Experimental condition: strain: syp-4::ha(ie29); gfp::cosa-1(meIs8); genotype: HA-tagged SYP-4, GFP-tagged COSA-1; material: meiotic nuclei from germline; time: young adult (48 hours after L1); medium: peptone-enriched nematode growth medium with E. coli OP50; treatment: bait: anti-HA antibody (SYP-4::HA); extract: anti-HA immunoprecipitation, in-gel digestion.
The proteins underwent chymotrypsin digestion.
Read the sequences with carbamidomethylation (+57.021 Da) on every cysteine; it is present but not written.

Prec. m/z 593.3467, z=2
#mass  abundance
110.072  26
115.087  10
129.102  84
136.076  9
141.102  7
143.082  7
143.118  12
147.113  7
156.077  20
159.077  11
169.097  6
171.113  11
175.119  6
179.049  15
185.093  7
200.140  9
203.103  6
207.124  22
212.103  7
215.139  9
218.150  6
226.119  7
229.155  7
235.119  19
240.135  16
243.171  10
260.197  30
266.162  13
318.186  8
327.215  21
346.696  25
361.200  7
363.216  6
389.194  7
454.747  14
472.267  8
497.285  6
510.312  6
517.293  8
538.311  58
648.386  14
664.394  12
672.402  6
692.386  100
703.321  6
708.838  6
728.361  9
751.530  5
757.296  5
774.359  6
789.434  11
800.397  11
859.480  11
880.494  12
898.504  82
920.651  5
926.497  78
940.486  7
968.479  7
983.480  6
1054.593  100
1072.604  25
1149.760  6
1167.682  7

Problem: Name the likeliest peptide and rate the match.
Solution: AVRPNPGPHKL, probability 0.99

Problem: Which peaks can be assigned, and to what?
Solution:
260.197  y2
648.386  y6
859.480  y8
171.113  b2
327.215  b3
538.311  b5
318.186  b6²⁺
692.386  b7
346.696  b7²⁺
789.434  b8
926.497  b9
1054.593  b10
243.171  y2-NH3
454.747  b9-H2O²⁺
143.118  a2
510.312  a5
664.394  a7
898.504  a9
207.124  internal PH-CO
212.103  internal PN
235.119  internal PH
266.162  internal HK
363.216  internal PHK
389.194  internal PGPH
517.293  internal PGPHK
110.072  immonium H